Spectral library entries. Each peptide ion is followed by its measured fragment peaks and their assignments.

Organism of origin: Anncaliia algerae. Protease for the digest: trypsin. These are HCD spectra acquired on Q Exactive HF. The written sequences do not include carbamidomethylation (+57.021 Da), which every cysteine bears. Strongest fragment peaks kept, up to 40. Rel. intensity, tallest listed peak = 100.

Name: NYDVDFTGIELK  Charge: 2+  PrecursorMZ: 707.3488
(120.081 27) immonium F
(129.102 37) y1-H2O
(130.086 15) y1-NH3
(136.076 63) immonium Y
(137.477 12)
(146.060 16)
(147.113 30) y1
(199.107 28)
(199.180 26)
(227.103 23)
(233.092 22)
(246.181 19)
(250.118 100) a2
(259.312 11)
(260.197 14) y2
(261.087 24) b2-NH3
(278.112 45) b2
(297.230 12)
(313.026 12)
(371.229 15) y3-H2O
(389.233 13) y3
(393.143 20) b3
(481.254 22)
(529.518 13)
(740.304 13)
(922.479 17) y8
(961.498 19)
(1136.578 25) y10
(1188.599 12)
Chance of being right: 99%